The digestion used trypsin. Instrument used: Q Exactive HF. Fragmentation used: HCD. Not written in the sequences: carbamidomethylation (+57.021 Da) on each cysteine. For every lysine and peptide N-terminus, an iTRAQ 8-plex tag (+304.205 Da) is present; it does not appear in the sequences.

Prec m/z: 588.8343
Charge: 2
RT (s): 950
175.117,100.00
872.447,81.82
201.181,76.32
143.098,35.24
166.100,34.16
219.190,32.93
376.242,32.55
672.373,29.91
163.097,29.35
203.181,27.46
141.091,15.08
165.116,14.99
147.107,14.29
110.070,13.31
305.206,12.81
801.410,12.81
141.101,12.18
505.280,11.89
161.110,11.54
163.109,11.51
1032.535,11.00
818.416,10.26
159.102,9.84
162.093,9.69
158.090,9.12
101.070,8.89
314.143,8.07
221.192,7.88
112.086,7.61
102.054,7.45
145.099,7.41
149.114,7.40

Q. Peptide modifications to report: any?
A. None.

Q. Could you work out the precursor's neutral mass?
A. The value is 1175.654 Da, the product of (m/z − 1.00728) and 2.

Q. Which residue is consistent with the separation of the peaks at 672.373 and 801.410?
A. The separation is 129.037, consistent with glutamate (E) at residue mass 129.043.

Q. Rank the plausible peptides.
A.
1. AEAQNLAR (prob. 98%)

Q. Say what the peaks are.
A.
y1: 175.117
y6: 672.373
y7: 801.410
b5: 818.416
y1-NH3: 158.090
imm(Q): 101.070
imm(E): 102.054
imm(R-NH3): 112.086

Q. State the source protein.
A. Cytosol aminopeptidase (S-Lap3, Q961W5), residues 207 to 214 (other genes whose proteins hold it: 2).